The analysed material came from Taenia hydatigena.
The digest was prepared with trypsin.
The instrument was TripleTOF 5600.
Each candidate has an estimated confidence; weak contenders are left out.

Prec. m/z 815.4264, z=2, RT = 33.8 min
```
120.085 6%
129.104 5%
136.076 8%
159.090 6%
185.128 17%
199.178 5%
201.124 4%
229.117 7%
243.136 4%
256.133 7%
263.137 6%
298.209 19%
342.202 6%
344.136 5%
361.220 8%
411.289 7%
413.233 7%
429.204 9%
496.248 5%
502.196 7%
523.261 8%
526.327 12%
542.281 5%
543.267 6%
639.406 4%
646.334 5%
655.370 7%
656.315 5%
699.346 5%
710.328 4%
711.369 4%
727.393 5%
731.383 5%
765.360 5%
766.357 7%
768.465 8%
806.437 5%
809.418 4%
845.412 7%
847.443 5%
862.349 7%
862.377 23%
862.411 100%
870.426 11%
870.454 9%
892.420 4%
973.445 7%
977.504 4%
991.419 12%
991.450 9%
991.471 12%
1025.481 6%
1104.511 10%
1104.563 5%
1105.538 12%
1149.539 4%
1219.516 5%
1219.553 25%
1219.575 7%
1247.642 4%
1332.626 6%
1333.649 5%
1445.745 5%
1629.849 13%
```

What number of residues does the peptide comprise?
The peptide has 15 residues.

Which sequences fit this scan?
ALLIDLEPGTMDSVR (very strong, 99%)

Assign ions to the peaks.
b2 (185.13); internal-ID-CO (201.12); internal-ID (229.12); internal-LE (243.14); b3 (298.21); internal-LID (342.20); y3 (361.22); b4 (411.29); internal-PGTMD (502.20); b5 (526.33); b6 (639.41); y7 (765.36); b7 (768.47); p-H2O^2 (806.44); y8 (862.41); y9-H2O (973.45); y9 (991.45); y11 (1219.55); y12 (1332.63); y13 (1445.75); p (1629.85)

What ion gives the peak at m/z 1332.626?
The ion at m/z 1332.626 is y12, corresponding to the last 12 residues (IDLEPGTMDSVR), charge 1+.

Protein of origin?
Tubulin beta chain (TcWFU_007257, A0ABR4QI87, Taenia crassiceps), residues 63 to 77; number of other genes with the same peptide: 1.